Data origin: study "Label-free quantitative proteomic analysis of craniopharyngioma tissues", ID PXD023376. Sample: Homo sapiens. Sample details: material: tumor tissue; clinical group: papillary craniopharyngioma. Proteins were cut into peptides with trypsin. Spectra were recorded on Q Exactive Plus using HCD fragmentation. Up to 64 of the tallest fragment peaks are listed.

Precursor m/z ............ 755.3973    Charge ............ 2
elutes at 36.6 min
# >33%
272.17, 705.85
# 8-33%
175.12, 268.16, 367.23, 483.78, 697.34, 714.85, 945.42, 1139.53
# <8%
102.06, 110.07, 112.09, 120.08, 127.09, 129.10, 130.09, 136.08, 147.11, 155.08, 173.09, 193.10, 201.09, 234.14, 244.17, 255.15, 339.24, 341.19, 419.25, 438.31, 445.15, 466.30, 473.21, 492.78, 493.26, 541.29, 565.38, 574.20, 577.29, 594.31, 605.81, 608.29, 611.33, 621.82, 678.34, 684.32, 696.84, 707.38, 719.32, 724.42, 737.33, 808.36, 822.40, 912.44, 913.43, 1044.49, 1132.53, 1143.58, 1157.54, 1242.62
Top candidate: PGLVVVHAEDGTTSK
Confidence in the match: very strong, 99%
PTMs: none | Precursor mass error: -2.3 ppm | Bond coverage: 11 of 14 | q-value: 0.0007 | Source protein: ATP synthase F(1) complex subunit delta, mitochondrial (ATP5F1D, P30049) | Protein positions: 82-96 | Organism: Homo sapiens | Precursor neutral mass: 1508.780 Da
Fragment annotation: 102.06 imm. E; 110.07 imm. H; 127.09 a2; 129.10 y1-H2O; 130.09 y1-NH3; 147.11 y1; 155.08 b2; 234.14 y2; 268.16 b3; 339.24 a4; 367.23 b4; 438.31 a5; 466.30 b5; 473.21 y9^2; 493.26 y5; 608.29 y6; 621.82 y12^2; 719.32 y7-H2O; 737.33 y7; 808.36 y8; 945.42 y9; 1044.49 y10; 1242.62 y12